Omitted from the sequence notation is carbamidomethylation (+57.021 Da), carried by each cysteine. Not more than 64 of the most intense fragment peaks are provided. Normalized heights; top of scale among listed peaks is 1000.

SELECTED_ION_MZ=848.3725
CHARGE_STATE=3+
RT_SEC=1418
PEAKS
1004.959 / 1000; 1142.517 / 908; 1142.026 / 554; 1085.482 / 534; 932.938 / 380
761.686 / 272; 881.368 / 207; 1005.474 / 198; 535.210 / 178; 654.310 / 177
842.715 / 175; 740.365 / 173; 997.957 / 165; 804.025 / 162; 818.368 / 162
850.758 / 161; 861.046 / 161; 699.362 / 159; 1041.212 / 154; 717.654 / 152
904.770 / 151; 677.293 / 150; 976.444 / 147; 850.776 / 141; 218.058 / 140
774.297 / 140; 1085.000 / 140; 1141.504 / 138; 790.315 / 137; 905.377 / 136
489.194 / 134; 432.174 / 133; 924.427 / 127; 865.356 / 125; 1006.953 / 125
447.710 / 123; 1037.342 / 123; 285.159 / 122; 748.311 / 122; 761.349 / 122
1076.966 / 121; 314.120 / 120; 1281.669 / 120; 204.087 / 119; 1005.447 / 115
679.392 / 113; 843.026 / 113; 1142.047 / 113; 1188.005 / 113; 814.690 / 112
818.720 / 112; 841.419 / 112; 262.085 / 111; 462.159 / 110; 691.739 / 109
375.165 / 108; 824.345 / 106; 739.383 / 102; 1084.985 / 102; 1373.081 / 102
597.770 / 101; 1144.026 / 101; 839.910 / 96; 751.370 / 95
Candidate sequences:
  TCICGSGENSAVLHYGHAGAPNDR (90%)
Modified residues: only the fixed ones
Formula: C103H159N35O37S2
Theoretical neutral mass: 2542.1078 Da
Error: -4.7 ppm
Explained intensity: 31%
Bonds covered: 11 of 23
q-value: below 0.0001
From protein: Xaa-Pro dipeptidase (PEPD, P12955)
Position in protein: 242-265
Taxon: Homo sapiens
Measured neutral mass: 2542.096 Da
Cleavage: one end was not made by the enzyme
Interpreted peaks:
262.085: b2
375.165: b3
447.710: y9 2+
535.210: b4
597.770: y11 2+
654.310: y12 2+
739.383: y14 2+
761.349: y22 3+
761.686: y22 3+ isotope
814.690: y23 3+
839.910: y16 2+
842.715: prec-NH3 3+
924.427: y18-NH3 2+
932.938: y18 2+
976.444: y19 2+
1004.959: y20 2+
1084.985: y21 2+
1141.504: y22 2+

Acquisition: Material from Homo sapiens was analysed. Sample details: material: esophagogastric junction tissue. Digested with trypsin. Instrument = autoflex.